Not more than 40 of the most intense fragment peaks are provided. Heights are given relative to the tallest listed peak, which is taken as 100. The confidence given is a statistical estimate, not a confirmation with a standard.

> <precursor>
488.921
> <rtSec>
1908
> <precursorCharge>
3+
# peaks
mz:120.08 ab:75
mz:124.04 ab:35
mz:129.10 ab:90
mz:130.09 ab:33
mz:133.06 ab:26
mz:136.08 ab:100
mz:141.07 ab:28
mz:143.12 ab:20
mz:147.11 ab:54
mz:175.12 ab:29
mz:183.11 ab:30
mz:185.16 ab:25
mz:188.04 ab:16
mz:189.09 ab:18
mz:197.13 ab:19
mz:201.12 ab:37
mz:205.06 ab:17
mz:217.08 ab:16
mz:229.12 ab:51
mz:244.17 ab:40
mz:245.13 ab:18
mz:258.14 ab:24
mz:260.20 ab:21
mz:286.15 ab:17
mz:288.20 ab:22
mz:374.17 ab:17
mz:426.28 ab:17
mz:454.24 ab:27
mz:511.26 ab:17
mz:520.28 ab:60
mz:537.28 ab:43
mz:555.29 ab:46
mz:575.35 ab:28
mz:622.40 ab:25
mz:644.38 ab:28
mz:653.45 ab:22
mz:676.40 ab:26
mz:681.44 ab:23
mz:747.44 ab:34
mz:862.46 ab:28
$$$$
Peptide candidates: {"REPATINYPFEK": "good, 90%"}
Molecular formula: C67H101N17O20 | Backbone bonds with an ion: 5 of 11 | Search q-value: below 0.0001 | From protein: NADH dehydrogenase [ubiquinone] iron-sulfur protein 8, mitochondrial (Ndufs8, Q8K3J1) | Location: 79-90 | Protein's organism: Mus musculus | Termini: one end was not made by the enzyme
Peak assignments: 147.11 (y1) | 520.28 (y4) | 286.15 (b2) | 454.24 (b4) | 555.29 (b5) | 129.10 (y1-H2O) | 130.09 (y1-NH3) | 258.14 (y2-H2O) | 537.28 (b5-H2O) | 374.17 (internal PFE) | 120.08 (immonium F) | 136.08 (immonium Y)

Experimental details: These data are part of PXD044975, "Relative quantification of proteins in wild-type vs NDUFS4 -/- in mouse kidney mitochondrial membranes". Organism of origin: Mus musculus. Experimental condition: material: kidney mitochondrial membranes; genotype: wild type; health: healthy; time: age 4-5 weeks. The protease here was trypsin. Mass spectrometer: Q Exactive HF. Fragmentation method: HCD.